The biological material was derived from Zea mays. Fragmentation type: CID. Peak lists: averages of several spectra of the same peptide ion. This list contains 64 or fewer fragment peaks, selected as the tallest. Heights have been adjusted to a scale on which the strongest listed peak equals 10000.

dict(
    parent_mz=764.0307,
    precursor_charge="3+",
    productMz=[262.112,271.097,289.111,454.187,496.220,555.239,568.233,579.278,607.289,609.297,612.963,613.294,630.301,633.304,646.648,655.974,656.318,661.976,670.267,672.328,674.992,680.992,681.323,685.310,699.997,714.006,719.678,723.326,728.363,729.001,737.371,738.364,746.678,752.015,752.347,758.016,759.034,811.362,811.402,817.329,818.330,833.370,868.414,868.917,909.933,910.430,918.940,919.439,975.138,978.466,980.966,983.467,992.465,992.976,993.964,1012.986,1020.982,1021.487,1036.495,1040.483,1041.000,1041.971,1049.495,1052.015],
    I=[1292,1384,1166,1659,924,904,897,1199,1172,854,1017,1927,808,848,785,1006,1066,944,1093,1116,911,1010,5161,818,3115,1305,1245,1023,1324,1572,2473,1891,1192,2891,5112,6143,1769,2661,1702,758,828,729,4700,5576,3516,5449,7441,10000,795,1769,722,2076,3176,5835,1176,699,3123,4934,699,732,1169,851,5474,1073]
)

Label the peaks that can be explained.
454.187 → y5
555.239 → y6 +T
670.267 → y7 +D
817.329 → y8 +F
496.220 → b4
609.297 → b5 +L
811.362 → b7 +SD
1021.487 → b9 +PL
630.301 → b11 2+ +HT
737.371 → b13 2+ +TI
868.414 → b15 2+ +FD
918.940 → b16 2+ +T
992.465 → b17 2+ +F
1020.982 → b18 2+ +G
1049.495 → b19 2+ +G
289.111 → y4-H2O
728.363 → b13-H2O 2+
909.933 → b16-H2O 2+
983.467 → b17-H2O 2+
1040.483 → b19-H2O 2+
758.016 → p-H2O 3+
262.112 → FGG internal
868.917 → b15 2+ iso1
910.430 → b16-H2O 2+ iso1
919.439 → b16 2+ iso1
992.976 → b17 2+ iso1
1041.000 → b19-H2O 2+ iso1

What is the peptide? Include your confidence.
1. WATHLSDPLHTTIFDTFGGSS [near certain]

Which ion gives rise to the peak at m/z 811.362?
Peak at m/z 811.362, assigned b7: the first 7 residues (WATHLSD), charge 1+.

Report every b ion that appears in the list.
b4, b5, b7, b9, b11, b13, b15, b16, b17, b18 and b19.

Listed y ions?
y5, y6, y7 and y8.